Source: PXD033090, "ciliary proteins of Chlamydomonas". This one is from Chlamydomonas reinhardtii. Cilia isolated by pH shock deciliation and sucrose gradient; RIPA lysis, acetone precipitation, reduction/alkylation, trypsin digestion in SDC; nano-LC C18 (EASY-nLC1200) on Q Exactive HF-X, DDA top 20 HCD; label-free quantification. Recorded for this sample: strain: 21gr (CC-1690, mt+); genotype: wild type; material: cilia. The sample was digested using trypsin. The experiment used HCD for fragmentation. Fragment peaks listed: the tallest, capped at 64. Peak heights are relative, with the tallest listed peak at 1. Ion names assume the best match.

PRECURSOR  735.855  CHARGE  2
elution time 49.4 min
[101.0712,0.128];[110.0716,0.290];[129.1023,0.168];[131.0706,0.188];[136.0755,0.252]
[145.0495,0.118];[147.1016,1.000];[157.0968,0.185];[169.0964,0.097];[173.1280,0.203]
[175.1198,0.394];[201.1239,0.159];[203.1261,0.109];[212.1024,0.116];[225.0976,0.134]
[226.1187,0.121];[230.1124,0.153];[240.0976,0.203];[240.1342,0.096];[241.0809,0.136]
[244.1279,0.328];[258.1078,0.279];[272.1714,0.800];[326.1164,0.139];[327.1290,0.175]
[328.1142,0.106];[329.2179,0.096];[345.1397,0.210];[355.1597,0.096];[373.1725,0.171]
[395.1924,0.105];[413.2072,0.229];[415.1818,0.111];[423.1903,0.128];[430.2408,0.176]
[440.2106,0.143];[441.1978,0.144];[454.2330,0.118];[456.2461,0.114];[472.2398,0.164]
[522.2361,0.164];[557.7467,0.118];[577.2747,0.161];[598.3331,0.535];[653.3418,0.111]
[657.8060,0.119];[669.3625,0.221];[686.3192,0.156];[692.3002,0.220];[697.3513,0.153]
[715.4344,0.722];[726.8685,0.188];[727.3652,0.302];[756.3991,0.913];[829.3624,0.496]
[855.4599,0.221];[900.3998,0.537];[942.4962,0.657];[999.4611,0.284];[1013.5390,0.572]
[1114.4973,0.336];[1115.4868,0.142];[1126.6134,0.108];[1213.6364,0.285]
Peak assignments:
175.12  y1+ +R
577.27  y4+ +C[Carbamidomethyl]LE
692.30  y5+ +D
829.36  y6+ +H
415.18  y6++
900.40  y7+ +A
999.46  y8+ +V
1114.50  y9+ +D
557.75  y9++
657.81  y11++ +SL
686.32  y12++ +G
157.10  b2+ +VG
244.13  b3+ +S
472.24  b5+ +LD
226.12  b3-H2O+
454.23  b5-H2O+
129.10  a2+
373.17  internal GSLD
110.07  imm. H
Match: VGSLDVAHDC[Carbamidomethyl]LER
Confidence in the match: 0.99
Bond coverage: 10 of 12
Organism: Chlamydomonas reinhardtii
Precursor neutral mass: 1469.695 Da
Stretches of unproven order: C10-E12
Likely interfering peptide: QESLASVSAPAPASR [z=2] - b2+ 258.11, b3+ 345.14, y4+ 430.24, y6+ 598.33, y7+ 669.36, y8+ 756.40, y10+ 942.50, y11+ 1013.54, y12+ 1126.61